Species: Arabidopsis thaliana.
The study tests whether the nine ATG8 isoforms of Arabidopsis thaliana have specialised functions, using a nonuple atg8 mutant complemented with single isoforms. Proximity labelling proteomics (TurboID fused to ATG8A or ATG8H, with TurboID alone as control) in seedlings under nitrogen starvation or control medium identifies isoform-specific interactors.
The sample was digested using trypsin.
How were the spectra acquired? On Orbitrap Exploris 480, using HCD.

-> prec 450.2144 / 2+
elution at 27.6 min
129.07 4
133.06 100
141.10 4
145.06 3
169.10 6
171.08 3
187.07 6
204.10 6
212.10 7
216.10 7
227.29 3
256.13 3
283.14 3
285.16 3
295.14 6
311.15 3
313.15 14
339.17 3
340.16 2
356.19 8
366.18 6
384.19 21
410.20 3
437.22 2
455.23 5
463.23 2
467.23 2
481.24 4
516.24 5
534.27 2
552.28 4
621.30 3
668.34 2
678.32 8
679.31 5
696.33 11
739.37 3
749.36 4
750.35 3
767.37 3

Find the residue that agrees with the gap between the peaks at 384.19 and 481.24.
The gap equals 97.05 and corresponds to proline (P), which has a residue mass of 97.05.

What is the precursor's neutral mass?
By the relation M = (m/z − 1.00728) × 2, M is 898.414 Da.

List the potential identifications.
1. APNTPASGAN | 0.99

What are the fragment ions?
y1 = 133.06, y2 = 204.10, y6 = 516.24, b2 = 169.10, b3 = 283.14, b4 = 384.19, b5 = 481.24, b6 = 552.28, b8 = 696.33, b9 = 767.37, y2-17 = 187.07, b4-18 = 366.18, b5-18 = 463.23, b6-18 = 534.27, b7-18 = 621.30, b8-18 = 678.32, b8-17 = 679.31, b9-18 = 749.36, b9-17 = 750.35, a2 = 141.10, a4 = 356.19, a8 = 668.34, a9 = 739.37, GA internal = 129.07, SG internal = 145.06, PN internal = 212.10, NT internal = 216.10, PAS internal = 256.13, PNT-18 internal = 295.14, PNT internal = 313.15, PNTP internal = 410.20

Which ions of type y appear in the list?
y1, y2 and y6.

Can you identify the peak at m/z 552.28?
m/z 552.28, ion b6, the first 6 residues (APNTPA), charge 1+.

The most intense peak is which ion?
Ion: y1. m/z: 133.06. Corresponds to the last residue (N), charge 1+.

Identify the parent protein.
Protease 1 (P15636, Achromobacter lyticus), residues 287 to 296.